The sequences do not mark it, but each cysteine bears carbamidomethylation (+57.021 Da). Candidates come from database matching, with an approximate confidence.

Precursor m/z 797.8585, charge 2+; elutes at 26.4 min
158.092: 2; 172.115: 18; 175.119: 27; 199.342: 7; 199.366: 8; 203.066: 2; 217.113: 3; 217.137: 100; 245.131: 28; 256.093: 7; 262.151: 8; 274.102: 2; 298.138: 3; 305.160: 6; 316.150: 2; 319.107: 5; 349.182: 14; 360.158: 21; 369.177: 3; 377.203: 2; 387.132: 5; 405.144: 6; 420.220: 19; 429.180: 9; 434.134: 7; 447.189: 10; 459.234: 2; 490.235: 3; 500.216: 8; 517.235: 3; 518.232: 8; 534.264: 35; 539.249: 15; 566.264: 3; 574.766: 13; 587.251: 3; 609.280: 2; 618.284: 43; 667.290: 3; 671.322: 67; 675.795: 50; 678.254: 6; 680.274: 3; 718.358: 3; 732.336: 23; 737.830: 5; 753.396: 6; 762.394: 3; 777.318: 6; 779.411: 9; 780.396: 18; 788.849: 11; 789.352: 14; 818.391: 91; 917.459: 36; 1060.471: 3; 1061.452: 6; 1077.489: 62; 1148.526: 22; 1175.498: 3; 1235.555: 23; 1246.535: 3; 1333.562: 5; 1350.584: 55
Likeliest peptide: MIDSACVFHNASSR
P(correct): 99%
Not ruled out: -
Modifications: only the fixed ones | Theoretical neutral mass: 1593.7028 Da | Explained intensity: 88% | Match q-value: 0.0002 | From protein: Uncharacterized protein (PSYICH_LOCUS665, A0A9P0CKB1) | Species: Psylliodes chrysocephalus | Measured neutral mass: 1593.702 Da
Interpreted peaks: [(158.092, "y1-NH3"), (175.119, "y1"), (203.066, "internal DS"), (217.137, "a2"), (245.131, "b2"), (256.093, "internal DSA-H2O"), (262.151, "y2"), (274.102, "internal DSA"), (298.138, "internal IDS-H2O"), (316.150, "internal IDS"), (319.107, "internal SAC"), (349.182, "y3"), (360.158, "b3"), (420.220, "y4"), (429.180, "b4-H2O"), (434.134, "internal DSAC"), (447.189, "b4"), (459.234, "y8++"), (490.235, "a5"), (500.216, "b5-H2O"), (517.235, "y5-NH3"), (518.232, "b5"), (534.264, "y5"), (539.249, "y9++"), (574.766, "y10++"), (609.280, "y11-H2O++"), (618.284, "y11++"), (667.290, "b12++"), (671.322, "y6"), (675.795, "y12++"), (678.254, "b6"), (732.336, "y13++"), (788.849, "p-H2O++"), (789.352, "p-NH3++"), (818.391, "y7"), (917.459, "y8"), (1060.471, "y9-NH3"), (1061.452, "b9"), (1077.489, "y9"), (1148.526, "y10"), (1175.498, "b10"), (1235.555, "y11"), (1246.535, "b11"), (1333.562, "b12"), (1350.584, "y12")]

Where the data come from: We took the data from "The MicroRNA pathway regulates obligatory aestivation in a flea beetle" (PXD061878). The sample material stems from Psylliodes chrysocephalus. The protein sample was treated with trypsin for digestion. Spectra from Q Exactive, fragmentation method HCD.